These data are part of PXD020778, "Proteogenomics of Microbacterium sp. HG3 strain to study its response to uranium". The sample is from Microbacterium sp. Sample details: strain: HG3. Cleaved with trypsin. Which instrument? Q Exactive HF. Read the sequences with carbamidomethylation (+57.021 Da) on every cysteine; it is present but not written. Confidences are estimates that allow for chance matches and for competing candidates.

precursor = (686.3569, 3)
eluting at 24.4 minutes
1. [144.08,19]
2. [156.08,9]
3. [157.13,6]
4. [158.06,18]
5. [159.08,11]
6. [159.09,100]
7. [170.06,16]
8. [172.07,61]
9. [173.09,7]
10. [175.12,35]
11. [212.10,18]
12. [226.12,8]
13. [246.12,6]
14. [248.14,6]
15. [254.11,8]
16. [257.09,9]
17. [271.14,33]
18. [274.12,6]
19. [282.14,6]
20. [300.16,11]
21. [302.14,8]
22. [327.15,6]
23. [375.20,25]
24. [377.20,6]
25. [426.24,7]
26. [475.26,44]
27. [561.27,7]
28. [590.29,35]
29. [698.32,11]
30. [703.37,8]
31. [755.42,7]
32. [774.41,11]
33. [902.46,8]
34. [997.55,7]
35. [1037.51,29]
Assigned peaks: [(175.12, "y1 +R"), (475.26, "y5"), (590.29, "y6 +D"), (703.37, "y7 +I"), (774.41, "y8 +A"), (902.46, "y9 +Q"), (274.12, "b2 +WS"), (302.14, "y3-NH3"), (327.15, "b3-H2O"), (246.12, "a2"), (159.08, "internal SA"), (226.12, "internal PAG"), (300.16, "internal AID"), (159.09, "imm W")]
Assignment: WSAETKRPAGAQAIDGVSGR
ID confidence: strong
PTMs: none
Chemical formula: C87H141N29O29
Matched intensity: 48%
Bond coverage: 7 of 19
Apparently also in the isolation window: NGVDAIYTADPNKHADAER/3 at m/z 686.33, with b2 172.07, b3 271.14, y3 375.20, y6 698.32, y9 1037.51